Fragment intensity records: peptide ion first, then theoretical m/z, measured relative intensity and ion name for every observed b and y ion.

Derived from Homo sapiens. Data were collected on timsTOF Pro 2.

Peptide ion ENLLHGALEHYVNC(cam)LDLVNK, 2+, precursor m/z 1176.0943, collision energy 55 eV
357.177, 999 [b3+]
360.224, 705 [y3+]
473.308, 897 [y4+]
607.320, 513 [b5+]
664.341, 308 [b6+]
735.378, 534 [b7+]
848.462, 397 [b8+]
975.493, 493 [y8+]
977.505, 513 [b9+]
1277.627, 581 [b11+]
1376.696, 581 [b12+]

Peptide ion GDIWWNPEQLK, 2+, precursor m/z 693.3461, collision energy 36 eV
286.140, 456 [b3+]
472.219, 410 [b4+]
614.351, 999 [y5+]
658.298, 429 [b5+]
728.394, 420 [y6+]
772.341, 146 [b6+]
869.394, 392 [b7+]
914.473, 493 [y7+]
1100.552, 379 [y8+]

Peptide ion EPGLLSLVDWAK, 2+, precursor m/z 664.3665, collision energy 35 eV
510.292, 418 [b5+]
618.325, 389 [y5+]
731.409, 581 [y6+]
818.441, 999 [y7+]
931.525, 726 [y8+]

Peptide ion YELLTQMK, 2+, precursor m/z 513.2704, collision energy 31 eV
293.113, 588 [b2+]
507.260, 516 [y4+]
519.281, 411 [b4+]
620.344, 733 [y5+]
733.428, 975 [y6+]
862.470, 999 [y7+]

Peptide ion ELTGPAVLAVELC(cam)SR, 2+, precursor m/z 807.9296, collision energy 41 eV
262.151, 256 [y2+]
344.182, 142 [b3+]
422.182, 658 [y3+]
535.266, 213 [y4+]
569.293, 436 [b6+]
664.308, 729 [y5+]
668.361, 597 [b7+]
763.377, 895 [y6+]
781.445, 341 [b8+]
834.414, 999 [y7+]
852.483, 360 [b9+]
947.498, 587 [y8+]
951.551, 223 [b10+]
1046.566, 445 [y9+]
1080.594, 265 [b11+]
1117.603, 246 [y10+]
1214.656, 469 [y11+]
1271.678, 303 [y12+]
1372.725, 379 [y13+]

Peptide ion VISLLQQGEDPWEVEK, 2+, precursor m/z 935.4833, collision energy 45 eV
276.155, 982 [y2+]
300.192, 663 [b3+]
413.276, 909 [b4+]
526.360, 475 [b5+]
654.419, 999 [b6+]
782.477, 917 [b7+]
787.398, 467 [y6+]
1088.490, 459 [y9+]
1180.621, 532 [b11+]
1216.548, 778 [y10+]
1344.607, 573 [y11+]
1495.743, 761 [b13+]

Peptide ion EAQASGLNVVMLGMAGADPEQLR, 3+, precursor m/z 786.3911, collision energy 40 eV
329.146, 530 [b3+]
416.262, 126 [y3+]
544.236, 361 [b6+]
544.264, 566 [y10++]
545.304, 728 [y4+]
642.357, 957 [y5+]
657.320, 999 [b7+]
757.384, 692 [y6+]
771.363, 493 [b8+]
828.421, 614 [y7+]
870.432, 325 [b9+]
885.442, 722 [y8+]
907.469, 554 [y17++]
956.480, 481 [y9+]
969.500, 831 [b10+]
1087.520, 909 [y10+]
1100.541, 409 [b11+]
1144.542, 806 [y11+]
1388.666, 319 [y13+]

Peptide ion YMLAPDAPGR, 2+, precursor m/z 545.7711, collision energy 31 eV
295.111, 301 [b2+]
329.193, 743 [y3+]
400.230, 529 [y4+]
408.195, 575 [b3+]
515.257, 370 [y5+]
612.310, 588 [y6+]
683.347, 999 [y7+]
796.431, 524 [y8+]
927.472, 547 [y9+]

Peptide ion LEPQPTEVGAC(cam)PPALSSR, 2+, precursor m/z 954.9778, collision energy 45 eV
468.245, 775 [b4+]
727.410, 748 [y7+]
887.440, 999 [y8+]
894.457, 333 [b8+]
1015.499, 761 [y10+]
1114.567, 489 [y11+]
1441.710, 197 [y14+]
1447.689, 224 [b14+]

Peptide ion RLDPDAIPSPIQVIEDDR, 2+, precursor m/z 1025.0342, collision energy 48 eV
385.219, 810 [b3+]
534.215, 936 [y4+]
597.299, 999 [b5+]
668.336, 700 [b6+]
781.420, 440 [b7+]
987.511, 653 [y8+]
1452.769, 220 [y13+]

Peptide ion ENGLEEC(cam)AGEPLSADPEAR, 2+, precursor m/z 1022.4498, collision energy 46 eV
375.199, 991 [y3+]
472.251, 576 [y4+]
658.315, 72 [y6+]
745.348, 671 [y7+]
832.314, 320 [b7+]
903.351, 488 [b8+]
955.484, 751 [y9+]
960.373, 551 [b9+]
1141.548, 999 [y11+]
1372.616, 576 [y13+]

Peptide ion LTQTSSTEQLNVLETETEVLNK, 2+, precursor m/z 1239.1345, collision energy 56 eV
374.240, 619 [y3+]
602.351, 790 [y5+]
618.309, 999 [b6+]
832.441, 847 [y7+]
848.400, 714 [b8+]
976.458, 428 [b9+]
1062.531, 561 [y9+]
1089.542, 989 [b10+]
1175.615, 761 [y10+]
1203.585, 942 [b11+]
1302.654, 523 [b12+]